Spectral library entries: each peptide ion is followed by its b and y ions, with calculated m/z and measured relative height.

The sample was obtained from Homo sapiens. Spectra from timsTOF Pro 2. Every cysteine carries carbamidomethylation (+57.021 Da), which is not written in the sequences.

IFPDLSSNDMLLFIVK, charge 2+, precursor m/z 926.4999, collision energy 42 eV
{261.160, 37} [b2]
{506.334, 100} [y4]
{586.324, 50} [b5]
{619.418, 65} [y5]
{732.502, 36} [y6]
{760.388, 54} [b7]
{863.542, 47} [y7]
{978.569, 27} [y8]
{1092.612, 53} [y9]
{1120.498, 31} [b10]
{1179.644, 85} [y10]
{1266.676, 44} [y11]
{1346.666, 16} [b12]
{1379.760, 26} [y12]
{1494.787, 41} [y13]
{1591.840, 24} [y14]

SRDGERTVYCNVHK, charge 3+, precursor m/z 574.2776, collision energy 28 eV
{284.172, 71} [y2]
{451.228, 65} [b8++]
{669.796, 62} [b11++]
{681.833, 75} [y11++]
{719.331, 58} [b12++]
{739.346, 100} [y12++]
{787.860, 32} [b13++]
{820.377, 34} [y6]

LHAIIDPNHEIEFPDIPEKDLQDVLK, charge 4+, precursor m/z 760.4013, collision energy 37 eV
{251.150, 78} [b2]
{322.187, 67} [b3]
{359.265, 84} [y3]
{570.793, 95} [b10++]
{592.830, 20} [y10++]
{649.372, 100} [y11++]
{663.382, 57} [b6]
{691.857, 78} [b12++]
{715.435, 38} [y6]
{755.412, 6} [y13++]
{760.435, 58} [b7]
{765.391, 28} [b13++]
{828.946, 70} [y14++]
{830.462, 35} [y7]
{871.431, 91} [b15++]
{874.478, 57} [b8]
{893.467, 80} [y15++]
{927.973, 64} [b16++]
{950.009, 65} [y16++]
{958.557, 62} [y8]
{1087.599, 45} [y9]
{1140.580, 31} [b10]
{1184.652, 56} [y10]
{1246.121, 36} [y21++]
{1412.763, 28} [y12]

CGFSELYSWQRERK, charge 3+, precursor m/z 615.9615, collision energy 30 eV
{218.059, 43} [b2]
{365.128, 33} [b3]
{452.160, 26} [b4]
{495.267, 44} [y7++]
{576.799, 14} [y8++]
{581.202, 33} [b5]
{588.358, 35} [y4]
{633.341, 42} [y9++]
{694.286, 40} [b6]
{697.862, 72} [y10++]
{741.378, 100} [y11++]
{814.913, 28} [y12++]
{843.423, 39} [y13++]

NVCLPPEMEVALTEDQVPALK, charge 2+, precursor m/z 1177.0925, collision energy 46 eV
{374.149, 79} [b3]
{428.287, 100} [y4]
{487.233, 87} [b4]
{584.286, 52} [b5]
{770.441, 58} [y7]
{941.422, 54} [b8]
{1000.531, 32} [y9]
{1070.464, 7} [b9]
{1113.615, 30} [y10]
{1169.533, 17} [b10]
{1184.652, 47} [y11]
{1412.763, 70} [y13]
{1543.804, 32} [y14]

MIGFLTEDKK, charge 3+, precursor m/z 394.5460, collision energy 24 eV
{275.208, 100} [y2]
{302.153, 90} [b3]
{367.208, 92} [y6++]
{390.235, 60} [y3]
{449.222, 38} [b4]
{469.253, 78} [y8++]
{562.306, 99} [b5]
{620.325, 77} [y5]
{733.409, 71} [y6]
{880.477, 45} [y7]
{937.499, 58} [y8]